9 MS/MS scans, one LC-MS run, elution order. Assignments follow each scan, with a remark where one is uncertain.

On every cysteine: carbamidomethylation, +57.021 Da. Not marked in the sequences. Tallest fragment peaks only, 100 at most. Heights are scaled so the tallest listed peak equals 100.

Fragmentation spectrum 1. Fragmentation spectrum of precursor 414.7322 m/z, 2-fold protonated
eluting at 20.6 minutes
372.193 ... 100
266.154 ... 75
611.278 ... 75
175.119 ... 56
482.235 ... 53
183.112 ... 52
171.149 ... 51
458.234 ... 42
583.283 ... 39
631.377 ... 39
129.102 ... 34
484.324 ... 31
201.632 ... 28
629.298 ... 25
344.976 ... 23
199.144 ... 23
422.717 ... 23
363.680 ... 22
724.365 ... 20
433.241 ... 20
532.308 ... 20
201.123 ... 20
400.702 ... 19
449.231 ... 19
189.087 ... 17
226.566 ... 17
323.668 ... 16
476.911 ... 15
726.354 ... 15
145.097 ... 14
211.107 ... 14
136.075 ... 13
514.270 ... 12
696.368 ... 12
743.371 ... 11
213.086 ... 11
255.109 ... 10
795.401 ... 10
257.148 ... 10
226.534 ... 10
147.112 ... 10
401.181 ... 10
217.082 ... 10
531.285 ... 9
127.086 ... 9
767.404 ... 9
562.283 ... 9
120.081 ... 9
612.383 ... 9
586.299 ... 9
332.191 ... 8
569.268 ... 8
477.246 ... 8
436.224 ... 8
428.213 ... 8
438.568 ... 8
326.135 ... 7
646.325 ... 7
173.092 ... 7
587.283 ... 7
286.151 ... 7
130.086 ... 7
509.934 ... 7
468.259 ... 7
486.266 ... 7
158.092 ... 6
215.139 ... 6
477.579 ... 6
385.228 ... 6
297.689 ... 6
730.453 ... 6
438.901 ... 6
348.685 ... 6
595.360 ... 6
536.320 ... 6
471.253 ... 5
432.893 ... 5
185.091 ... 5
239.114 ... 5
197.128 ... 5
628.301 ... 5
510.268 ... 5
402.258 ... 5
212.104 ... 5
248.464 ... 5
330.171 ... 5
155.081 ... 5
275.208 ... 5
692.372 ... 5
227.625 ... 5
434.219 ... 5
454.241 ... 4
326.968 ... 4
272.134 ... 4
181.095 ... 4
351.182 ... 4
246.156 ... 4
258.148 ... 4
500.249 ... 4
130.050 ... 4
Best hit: none found

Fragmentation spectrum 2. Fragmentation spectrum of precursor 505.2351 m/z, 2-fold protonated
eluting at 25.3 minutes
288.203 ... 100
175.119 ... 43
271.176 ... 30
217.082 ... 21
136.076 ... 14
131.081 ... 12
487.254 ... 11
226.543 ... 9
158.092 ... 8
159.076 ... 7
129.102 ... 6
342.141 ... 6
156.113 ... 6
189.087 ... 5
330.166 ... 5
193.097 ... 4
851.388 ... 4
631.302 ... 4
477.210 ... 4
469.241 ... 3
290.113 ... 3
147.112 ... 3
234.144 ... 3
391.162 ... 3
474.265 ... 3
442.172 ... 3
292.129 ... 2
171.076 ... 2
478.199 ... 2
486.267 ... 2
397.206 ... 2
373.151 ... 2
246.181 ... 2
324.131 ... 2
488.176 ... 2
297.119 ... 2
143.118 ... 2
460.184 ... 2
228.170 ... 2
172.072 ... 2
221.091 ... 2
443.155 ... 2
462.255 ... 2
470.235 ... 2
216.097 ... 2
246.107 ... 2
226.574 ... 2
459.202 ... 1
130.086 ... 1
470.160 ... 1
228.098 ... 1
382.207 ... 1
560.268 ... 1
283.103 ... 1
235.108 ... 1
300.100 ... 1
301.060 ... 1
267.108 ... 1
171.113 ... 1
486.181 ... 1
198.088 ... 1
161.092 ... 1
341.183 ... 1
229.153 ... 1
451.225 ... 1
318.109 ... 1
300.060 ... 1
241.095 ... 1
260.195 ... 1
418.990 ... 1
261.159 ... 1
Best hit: SAGYAYYSK 0.90
Annotation: [(147.112, "y1+ +K"), (234.144, "y2+ +S"), (397.206, "y3+ +Y"), (560.268, "y4+ +Y"), (631.302, "y5+ +A"), (851.388, "y7+ +GY"), (159.076, "b2+ +SA"), (216.097, "b3+ +G"), (129.102, "y1-H2O+"), (130.086, "y1-NH3+"), (198.088, "b3-H2O+"), (131.081, "a2+"), (136.076, "Imm-Y")]

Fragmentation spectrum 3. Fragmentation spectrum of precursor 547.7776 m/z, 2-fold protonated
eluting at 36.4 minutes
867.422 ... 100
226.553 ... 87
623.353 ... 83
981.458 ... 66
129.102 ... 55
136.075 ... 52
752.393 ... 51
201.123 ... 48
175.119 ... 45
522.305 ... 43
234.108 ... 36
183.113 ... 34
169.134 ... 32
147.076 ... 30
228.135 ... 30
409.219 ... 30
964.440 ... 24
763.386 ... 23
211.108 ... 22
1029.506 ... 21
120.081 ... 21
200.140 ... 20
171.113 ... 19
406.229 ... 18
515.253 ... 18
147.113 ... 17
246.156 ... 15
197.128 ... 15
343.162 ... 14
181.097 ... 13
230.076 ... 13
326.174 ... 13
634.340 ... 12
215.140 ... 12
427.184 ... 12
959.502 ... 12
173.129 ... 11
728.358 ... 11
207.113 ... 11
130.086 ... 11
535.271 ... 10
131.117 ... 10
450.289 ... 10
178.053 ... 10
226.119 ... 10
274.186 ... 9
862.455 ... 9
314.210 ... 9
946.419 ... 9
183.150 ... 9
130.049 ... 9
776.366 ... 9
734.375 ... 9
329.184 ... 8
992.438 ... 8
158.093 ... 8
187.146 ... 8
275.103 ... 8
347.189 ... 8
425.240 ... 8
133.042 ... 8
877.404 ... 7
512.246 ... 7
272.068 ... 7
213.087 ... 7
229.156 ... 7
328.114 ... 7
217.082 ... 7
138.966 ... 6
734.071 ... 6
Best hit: LNDETLYAR 0.99
Annotation: [(175.119, "y1+ +R"), (246.156, "y2+ +A"), (409.219, "y3+ +Y"), (522.305, "y4+ +L"), (623.353, "y5+ +T"), (752.393, "y6+ +E"), (867.422, "y7+ +D"), (981.458, "y8+ +N"), (228.135, "b2+ +LN"), (343.162, "b3+ +D"), (158.093, "y1-NH3+"), (964.440, "y8-NH3+"), (211.108, "b2-NH3+"), (200.140, "a2+"), (187.146, "internal-TL-CO"), (197.128, "internal-TL-H2O"), (215.140, "internal-TL"), (230.076, "internal-ND"), (136.075, "Imm-Y")]

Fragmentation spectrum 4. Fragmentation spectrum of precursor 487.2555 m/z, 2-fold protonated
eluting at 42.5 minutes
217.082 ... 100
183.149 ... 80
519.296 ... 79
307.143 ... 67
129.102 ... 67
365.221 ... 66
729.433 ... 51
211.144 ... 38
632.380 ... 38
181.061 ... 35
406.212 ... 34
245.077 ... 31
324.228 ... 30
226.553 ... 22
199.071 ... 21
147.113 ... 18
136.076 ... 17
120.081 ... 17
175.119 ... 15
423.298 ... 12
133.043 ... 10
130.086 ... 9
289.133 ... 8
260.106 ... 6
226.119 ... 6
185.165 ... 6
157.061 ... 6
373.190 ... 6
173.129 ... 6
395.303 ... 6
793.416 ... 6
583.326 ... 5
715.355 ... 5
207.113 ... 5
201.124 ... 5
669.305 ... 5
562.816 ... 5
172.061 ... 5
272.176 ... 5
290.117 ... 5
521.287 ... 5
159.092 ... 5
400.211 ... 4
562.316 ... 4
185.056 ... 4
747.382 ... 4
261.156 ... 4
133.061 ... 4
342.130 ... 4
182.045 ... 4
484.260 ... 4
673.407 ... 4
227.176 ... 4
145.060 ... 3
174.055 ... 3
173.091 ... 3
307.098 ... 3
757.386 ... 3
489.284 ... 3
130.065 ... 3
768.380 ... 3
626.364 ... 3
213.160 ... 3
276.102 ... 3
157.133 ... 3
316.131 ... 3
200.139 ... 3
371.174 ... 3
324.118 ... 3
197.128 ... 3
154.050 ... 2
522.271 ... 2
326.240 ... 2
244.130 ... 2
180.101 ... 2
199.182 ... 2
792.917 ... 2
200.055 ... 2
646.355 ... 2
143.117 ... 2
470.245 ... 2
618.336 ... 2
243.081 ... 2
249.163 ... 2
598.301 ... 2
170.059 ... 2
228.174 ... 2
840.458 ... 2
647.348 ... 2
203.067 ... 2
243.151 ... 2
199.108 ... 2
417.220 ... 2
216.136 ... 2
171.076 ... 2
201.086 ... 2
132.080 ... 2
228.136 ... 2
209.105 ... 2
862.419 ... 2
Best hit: DEPILVCK 0.99
Annotation: [(147.113, "y1+ +K"), (307.143, "y2+ +C"), (406.212, "y3+ +V"), (519.296, "y4+ +L"), (632.380, "y5+ +I"), (729.433, "y6+ +P"), (365.221, "y6++"), (245.077, "b2+ +DE"), (342.130, "b3+ +P"), (129.102, "y1-H2O+"), (130.086, "y1-NH3+"), (289.133, "y2-H2O+"), (290.117, "y2-NH3+"), (840.458, "y7-H2O+"), (324.118, "b3-H2O+"), (217.082, "a2+"), (183.149, "internal-PI-CO"), (185.165, "internal-LV-CO"), (199.182, "internal-IL-CO"), (211.144, "internal-PI"), (213.160, "internal-LV"), (227.176, "internal-IL"), (260.106, "internal-VC"), (324.228, "internal-PIL"), (373.190, "internal-LVC"), (423.298, "internal-PILV"), (583.326, "internal-PILVC"), (133.043, "Imm-C(cam)")]

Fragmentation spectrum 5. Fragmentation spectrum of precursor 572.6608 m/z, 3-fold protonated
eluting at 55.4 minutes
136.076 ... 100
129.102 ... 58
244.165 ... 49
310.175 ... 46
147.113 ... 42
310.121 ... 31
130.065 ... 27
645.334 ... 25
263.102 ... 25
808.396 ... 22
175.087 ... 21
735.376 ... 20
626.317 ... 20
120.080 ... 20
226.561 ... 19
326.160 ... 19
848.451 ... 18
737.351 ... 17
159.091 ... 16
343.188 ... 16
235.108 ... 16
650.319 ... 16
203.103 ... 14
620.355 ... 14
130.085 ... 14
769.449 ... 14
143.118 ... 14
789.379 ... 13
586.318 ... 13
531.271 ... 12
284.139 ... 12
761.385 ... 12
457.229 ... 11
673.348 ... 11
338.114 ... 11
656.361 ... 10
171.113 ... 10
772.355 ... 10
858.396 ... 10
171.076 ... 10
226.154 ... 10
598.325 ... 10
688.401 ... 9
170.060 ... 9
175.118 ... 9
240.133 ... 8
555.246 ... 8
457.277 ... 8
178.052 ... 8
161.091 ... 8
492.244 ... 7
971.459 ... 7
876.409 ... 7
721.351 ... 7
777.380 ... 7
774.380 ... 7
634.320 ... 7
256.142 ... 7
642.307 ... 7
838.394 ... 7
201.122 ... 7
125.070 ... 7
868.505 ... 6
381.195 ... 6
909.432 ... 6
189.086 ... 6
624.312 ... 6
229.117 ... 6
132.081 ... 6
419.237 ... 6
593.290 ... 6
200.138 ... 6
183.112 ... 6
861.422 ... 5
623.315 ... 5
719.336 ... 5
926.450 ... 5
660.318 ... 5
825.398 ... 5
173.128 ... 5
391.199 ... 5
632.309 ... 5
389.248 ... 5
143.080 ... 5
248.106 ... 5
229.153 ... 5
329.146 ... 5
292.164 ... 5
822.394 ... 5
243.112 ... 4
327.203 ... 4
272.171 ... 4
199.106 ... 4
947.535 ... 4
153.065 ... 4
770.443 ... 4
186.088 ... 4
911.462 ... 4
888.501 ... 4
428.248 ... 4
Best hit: AVEKIDIVLDYGKPR 0.90
Annotation: [(175.118, "y1+ +R"), (272.171, "y2+ +P"), (620.355, "y5+ +YGK"), (735.376, "y6+ +D"), (848.451, "y7+ +L"), (947.535, "y8+ +V"), (171.113, "b2+ +AV"), (428.248, "b4+ +EK"), (656.361, "b6+ +ID"), (769.449, "b7+ +I"), (868.505, "b8+ +V"), (143.118, "a2+"), (136.076, "Imm-Y")]

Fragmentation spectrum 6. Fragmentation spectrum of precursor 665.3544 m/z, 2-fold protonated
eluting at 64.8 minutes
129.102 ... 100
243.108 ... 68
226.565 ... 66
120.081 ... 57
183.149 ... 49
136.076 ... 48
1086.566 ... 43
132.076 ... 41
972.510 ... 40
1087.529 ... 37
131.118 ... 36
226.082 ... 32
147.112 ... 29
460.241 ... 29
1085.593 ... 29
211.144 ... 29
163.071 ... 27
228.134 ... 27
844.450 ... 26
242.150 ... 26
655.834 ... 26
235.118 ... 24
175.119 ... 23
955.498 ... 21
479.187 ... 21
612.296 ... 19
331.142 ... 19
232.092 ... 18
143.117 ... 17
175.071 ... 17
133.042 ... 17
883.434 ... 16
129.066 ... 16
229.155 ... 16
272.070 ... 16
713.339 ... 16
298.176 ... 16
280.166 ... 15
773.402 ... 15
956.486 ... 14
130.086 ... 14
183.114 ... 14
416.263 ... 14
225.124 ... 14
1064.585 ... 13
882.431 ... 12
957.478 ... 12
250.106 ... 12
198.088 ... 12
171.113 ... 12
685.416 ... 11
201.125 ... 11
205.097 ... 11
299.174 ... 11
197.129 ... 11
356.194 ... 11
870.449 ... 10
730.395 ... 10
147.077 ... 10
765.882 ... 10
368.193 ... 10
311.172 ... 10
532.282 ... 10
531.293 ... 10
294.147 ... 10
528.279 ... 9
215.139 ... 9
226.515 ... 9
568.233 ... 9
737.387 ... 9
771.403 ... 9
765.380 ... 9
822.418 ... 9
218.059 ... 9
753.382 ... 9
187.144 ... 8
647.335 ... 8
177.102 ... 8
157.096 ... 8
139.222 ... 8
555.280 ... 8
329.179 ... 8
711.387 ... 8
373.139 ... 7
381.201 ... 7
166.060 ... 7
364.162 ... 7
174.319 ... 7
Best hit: NQIQAELDQLR picked at isotope +2 0.99
Annotation: [(175.119, "y1+ +R"), (416.263, "y3+ +QL"), (531.293, "y4+ +D"), (773.402, "y6+ +EL"), (844.450, "y7+ +A"), (972.510, "y8+ +Q"), (1085.593, "y9+ +I"), (243.108, "b2+ +NQ"), (356.194, "b3+ +I"), (555.280, "b5+ +QA"), (955.498, "y8-NH3+"), (226.082, "b2-NH3+"), (655.834, "precursor-NH3++")]

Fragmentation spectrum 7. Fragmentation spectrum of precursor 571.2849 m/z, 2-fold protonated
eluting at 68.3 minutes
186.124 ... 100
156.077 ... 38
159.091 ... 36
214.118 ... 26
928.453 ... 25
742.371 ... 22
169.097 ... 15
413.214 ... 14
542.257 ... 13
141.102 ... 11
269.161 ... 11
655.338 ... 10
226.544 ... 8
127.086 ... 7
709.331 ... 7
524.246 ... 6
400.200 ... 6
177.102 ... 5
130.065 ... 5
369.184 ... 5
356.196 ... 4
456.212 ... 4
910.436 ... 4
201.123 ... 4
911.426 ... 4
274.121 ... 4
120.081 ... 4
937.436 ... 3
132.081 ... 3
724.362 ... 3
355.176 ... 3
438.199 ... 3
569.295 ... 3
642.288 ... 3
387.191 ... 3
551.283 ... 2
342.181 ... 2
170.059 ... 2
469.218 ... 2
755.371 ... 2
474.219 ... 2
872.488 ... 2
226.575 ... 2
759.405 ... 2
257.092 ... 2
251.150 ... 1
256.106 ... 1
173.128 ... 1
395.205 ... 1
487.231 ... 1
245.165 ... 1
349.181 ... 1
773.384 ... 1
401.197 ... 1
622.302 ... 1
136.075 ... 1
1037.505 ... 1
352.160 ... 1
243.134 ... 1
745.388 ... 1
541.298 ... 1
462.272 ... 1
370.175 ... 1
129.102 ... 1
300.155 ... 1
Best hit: NVWSIEGSLH 0.99
Annotation: [(156.077, "y1+ +H"), (269.161, "y2+ +L"), (356.196, "y3+ +S"), (413.214, "y4+ +G"), (542.257, "y5+ +E"), (655.338, "y6+ +I"), (742.371, "y7+ +S"), (928.453, "y8+ +W"), (214.118, "b2+ +NV"), (400.200, "b3+ +W"), (487.231, "b4+ +S"), (251.150, "y2-H2O+"), (395.205, "y4-H2O+"), (524.246, "y5-H2O+"), (724.362, "y7-H2O+"), (910.436, "y8-H2O+"), (469.218, "b4-H2O+"), (186.124, "a2+"), (173.128, "internal-SI-CO"), (201.123, "internal-SI"), (243.134, "internal-IE"), (300.155, "internal-IEG"), (159.091, "Imm-W")]

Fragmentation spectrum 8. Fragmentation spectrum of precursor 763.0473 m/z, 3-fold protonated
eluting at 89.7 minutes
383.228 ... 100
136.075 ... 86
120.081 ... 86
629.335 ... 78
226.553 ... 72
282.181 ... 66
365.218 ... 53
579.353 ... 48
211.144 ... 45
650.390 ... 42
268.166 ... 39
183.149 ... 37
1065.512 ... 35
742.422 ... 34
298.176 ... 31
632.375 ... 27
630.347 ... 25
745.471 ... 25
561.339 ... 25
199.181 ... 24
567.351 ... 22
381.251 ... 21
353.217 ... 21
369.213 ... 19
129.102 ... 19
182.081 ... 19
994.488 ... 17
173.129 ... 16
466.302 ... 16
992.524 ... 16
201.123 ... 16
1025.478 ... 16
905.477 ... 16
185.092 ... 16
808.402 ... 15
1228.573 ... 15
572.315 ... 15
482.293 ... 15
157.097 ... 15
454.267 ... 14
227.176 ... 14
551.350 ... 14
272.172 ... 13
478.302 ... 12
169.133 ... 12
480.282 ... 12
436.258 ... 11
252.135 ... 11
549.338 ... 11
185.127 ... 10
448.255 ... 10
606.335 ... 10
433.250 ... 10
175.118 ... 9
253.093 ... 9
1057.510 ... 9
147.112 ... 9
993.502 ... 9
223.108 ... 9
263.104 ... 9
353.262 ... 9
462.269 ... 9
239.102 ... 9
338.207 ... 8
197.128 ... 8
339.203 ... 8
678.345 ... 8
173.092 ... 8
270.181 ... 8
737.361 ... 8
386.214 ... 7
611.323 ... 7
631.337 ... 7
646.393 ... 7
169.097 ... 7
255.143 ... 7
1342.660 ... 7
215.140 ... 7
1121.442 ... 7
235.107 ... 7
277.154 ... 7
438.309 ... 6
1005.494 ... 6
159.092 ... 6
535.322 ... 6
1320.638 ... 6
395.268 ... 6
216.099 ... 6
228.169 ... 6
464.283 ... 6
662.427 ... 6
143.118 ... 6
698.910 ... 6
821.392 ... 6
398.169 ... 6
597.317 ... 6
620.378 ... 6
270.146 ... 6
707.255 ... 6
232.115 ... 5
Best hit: LGVYCVEFGPATSYIGSVNPR picked at isotope +1 0.99
Annotation: [(175.118, "y1+ +R"), (272.172, "y2+ +P"), (386.214, "y3+ +N"), (572.315, "y5+ +SV"), (629.335, "y6+ +G"), (742.422, "y7+ +I"), (905.477, "y8+ +Y"), (992.524, "y9+ +S"), (631.337, "y12++ +PAT"), (270.181, "b3+ +LGV"), (433.250, "b4+ +Y"), (821.392, "b7+ +CVE"), (1025.478, "b9+ +FG"), (255.143, "y2-NH3+"), (611.323, "y6-H2O+"), (143.118, "a2+"), (252.135, "internal-PAT-H2O"), (270.146, "internal-PAT"), (120.081, "Imm-F"), (136.075, "Imm-Y")]

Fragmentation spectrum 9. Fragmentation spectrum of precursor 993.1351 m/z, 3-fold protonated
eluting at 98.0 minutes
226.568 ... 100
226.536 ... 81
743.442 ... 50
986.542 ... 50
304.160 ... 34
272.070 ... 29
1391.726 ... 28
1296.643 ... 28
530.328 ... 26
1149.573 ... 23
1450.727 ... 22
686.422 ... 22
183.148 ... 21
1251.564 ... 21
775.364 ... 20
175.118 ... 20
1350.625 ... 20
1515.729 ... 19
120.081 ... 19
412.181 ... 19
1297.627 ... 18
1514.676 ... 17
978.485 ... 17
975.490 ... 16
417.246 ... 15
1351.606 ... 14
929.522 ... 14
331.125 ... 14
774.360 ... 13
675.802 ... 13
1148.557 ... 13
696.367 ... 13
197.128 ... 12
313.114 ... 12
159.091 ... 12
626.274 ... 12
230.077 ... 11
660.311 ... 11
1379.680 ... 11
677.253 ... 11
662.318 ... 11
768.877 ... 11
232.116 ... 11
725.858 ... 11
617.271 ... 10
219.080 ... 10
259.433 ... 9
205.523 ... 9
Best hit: NDTVSKETSSSDVIAM(+15.99)FMSWGGTLIER 0.90
Annotation: [(175.118, "y1+ +R"), (304.160, "y2+ +E"), (417.246, "y3+ +I"), (530.328, "y4+ +L"), (1149.573, "y10+"), (1296.643, "y11+ +F"), (230.077, "b2+ +ND"), (331.125, "b3+ +T"), (774.360, "b7+"), (626.274, "b12++"), (1350.625, "b13+ +V"), (675.802, "b13++"), (1379.680, "y12-CH4SO+"), (313.114, "b3-H2O+"), (412.181, "b4-H2O+"), (617.271, "b12-H2O++"), (120.081, "Imm-F"), (159.091, "Imm-W")]

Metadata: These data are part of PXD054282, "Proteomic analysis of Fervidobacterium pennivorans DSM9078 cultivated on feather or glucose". The biological material was derived from Fervidobacterium pennivorans DSM 9078. Recorded for this sample: strain: DSM 9078; genome: CP003260. The sample was digested using trypsin. Source instrument: Orbitrap Exploris 480.